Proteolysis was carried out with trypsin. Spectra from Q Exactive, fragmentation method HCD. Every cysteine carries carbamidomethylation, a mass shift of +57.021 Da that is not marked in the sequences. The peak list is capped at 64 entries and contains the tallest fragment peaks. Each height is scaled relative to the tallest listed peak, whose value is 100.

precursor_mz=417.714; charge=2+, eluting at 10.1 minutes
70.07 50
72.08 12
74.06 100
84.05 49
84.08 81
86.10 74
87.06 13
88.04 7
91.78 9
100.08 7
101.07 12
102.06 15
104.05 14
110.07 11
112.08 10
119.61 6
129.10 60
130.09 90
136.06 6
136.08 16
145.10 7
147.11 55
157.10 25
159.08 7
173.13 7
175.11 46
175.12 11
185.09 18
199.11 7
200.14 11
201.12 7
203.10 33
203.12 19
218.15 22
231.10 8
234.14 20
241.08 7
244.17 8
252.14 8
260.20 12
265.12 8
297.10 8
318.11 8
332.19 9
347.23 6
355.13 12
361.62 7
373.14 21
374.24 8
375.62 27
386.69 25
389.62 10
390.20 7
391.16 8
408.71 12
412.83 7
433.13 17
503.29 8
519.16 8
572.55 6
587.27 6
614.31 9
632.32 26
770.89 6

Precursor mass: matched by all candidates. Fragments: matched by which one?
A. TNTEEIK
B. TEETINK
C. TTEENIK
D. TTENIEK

Option C: TTEENIK.

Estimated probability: 90%
Competing matches: TTEQDLK (10%)
Assignments (first sequence):
74.06: a1
130.09: y1-NH3
84.08: imm. K-NH3
86.10: imm. L/I
129.10: y1-H2O
147.11: y1
84.05: imm. E-H2O
175.11: a2
203.10: b2
632.32: y5
373.14: internal-EEN
185.09: b2-H2O
102.06: imm. E
87.06: imm. N
408.71: precursor-H2O++
355.13: internal-EEN-H2O
260.20: y2
614.31: y5-H2O
503.29: y4
374.24: y3